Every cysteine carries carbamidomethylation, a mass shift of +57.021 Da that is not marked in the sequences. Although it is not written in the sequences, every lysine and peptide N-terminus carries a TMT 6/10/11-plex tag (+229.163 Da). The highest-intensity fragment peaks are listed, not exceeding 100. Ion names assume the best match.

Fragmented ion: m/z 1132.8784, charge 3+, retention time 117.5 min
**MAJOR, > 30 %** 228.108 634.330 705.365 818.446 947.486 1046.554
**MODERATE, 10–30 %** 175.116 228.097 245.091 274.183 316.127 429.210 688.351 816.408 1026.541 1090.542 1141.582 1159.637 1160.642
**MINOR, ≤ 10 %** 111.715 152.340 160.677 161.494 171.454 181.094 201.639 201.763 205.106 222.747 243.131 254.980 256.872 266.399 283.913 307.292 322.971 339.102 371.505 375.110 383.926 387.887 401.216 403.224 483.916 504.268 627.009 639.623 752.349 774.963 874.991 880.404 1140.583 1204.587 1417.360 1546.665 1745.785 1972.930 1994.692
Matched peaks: 947.486 -> b7, 1046.554 -> b8, 705.365 -> b5, 818.446 -> b6, 634.330 -> b4, 1026.541 -> y9-CH4SO, 1160.642 -> b9 M+1, 1159.637 -> b9, 175.116 -> y1, 1090.542 -> y9, 816.408 -> y7-CH4SO, 274.183 -> y2, 688.351 -> y6-CH4SO, 403.224 -> y3, 504.268 -> y4, 752.349 -> y6, 243.131 -> internal LE, 880.404 -> y7, 1204.587 -> y10, 1140.583 -> y10-CH4SO
Ranking:
- AFADALEVIPMALSENSGM[Oxidation]NPIQTM[Oxidation]TEVR (possible)
- AFADALEVIPM[Oxidation]ALSENSGMNPIQTM[Oxidation]TEVR (possible)
Too few site-determining ions to place the modification firmly.
From protein: T-complex protein 1 subunit epsilon (Cct5, P80316)
Organism: Mus musculus
Measured neutral mass: 3395.613 Da

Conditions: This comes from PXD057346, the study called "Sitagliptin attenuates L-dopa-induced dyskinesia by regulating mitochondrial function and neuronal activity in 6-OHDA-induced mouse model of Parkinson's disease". The sample was taken from Mus musculus. Proteolysis was carried out with trypsin. Instrument used: Orbitrap Exploris 240. Fragmentation used: HCD.